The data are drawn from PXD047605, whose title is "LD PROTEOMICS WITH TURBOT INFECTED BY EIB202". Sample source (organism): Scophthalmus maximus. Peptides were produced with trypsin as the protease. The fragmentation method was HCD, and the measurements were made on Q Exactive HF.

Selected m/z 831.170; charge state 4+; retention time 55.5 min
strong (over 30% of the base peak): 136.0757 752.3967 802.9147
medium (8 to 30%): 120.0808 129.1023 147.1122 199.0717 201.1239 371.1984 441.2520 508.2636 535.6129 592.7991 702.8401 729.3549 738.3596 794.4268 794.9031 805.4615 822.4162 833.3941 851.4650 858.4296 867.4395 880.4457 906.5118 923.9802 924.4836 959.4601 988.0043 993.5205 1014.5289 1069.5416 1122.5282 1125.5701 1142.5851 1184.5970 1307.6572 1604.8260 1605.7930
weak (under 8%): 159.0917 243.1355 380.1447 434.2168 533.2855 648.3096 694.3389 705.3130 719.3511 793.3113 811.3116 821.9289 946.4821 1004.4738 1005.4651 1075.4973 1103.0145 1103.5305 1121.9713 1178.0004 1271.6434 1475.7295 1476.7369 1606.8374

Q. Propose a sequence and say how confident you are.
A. KHTLPDLTYDYGALEPSINAEIMQLHHSK
Conf.: 99%

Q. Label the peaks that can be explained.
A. 129.1023 (y1-H2O), 136.0757 (immonium Y), 147.1122 (y1), 201.1239 (internal-SI), 243.1355 (internal-LE), 371.1984 (y3), 380.1447 (internal-TYD), 508.2636 (y4), 535.6129 (y14+++), 592.7991 (b10++), 694.3389 (b12-NH3++), 702.8401 (b12++), 705.3130 (internal-PDLTYD), 729.3549 (b13-H2O++), 738.3596 (b13++), 794.9031 (b14++), 802.9147 (y14++), 805.4615 (b7), 858.4296 (b23+++), 867.4395 (y15++), 880.4457 (y7), 906.5118 (b8), 923.9802 (y16++), 924.4836 (y16++ isotope), 988.0043 (y18++), 993.5205 (y8), 1069.5416 (y19++), 1184.5970 (b10), 1307.6572 (y11), 1475.7295 (b13), 1476.7369 (b13 isotope), 1604.8260 (y14)

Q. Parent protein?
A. Superoxide dismutase [Mn], mitochondrial (F2P81_024239, A0A6A4RTH6), residues 191 to 219; the same sequence is also encoded elsewhere (other genes: 2).

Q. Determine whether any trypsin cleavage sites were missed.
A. 1, C-terminal to K1.